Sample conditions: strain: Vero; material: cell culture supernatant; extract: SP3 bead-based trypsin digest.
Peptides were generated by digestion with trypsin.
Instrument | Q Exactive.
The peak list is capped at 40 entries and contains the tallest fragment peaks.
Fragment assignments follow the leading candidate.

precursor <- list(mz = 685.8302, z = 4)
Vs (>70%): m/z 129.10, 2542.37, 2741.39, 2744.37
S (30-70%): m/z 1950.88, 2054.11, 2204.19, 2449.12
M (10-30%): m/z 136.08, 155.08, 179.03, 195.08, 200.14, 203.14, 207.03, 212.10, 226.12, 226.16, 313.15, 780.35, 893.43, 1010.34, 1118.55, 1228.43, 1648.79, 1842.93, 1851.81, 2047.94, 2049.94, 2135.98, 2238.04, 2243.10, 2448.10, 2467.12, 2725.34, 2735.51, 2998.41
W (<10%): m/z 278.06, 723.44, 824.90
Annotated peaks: 203.14 y2, 207.03 b2, 278.06 b3, 1010.34 b10, 1228.43 b12, 1851.81 b18, 1950.88 b19, 2049.94 b20, 2238.04 b22, 2467.12 b24, 2449.12 b24-H2O, 179.03 a2
Match: CCAADDKEACFAVEGPKLVVSTQTALA
Conf.: probable, 90%
Precursor mass error: -0.0 ppm; Explained intensity: 28%; From protein: Albumin (ALB, P02769); Residues whose order the peaks leave open: A4-C10, F11-A12, V13-L18, S21-T22, Q23-T24, L26-A27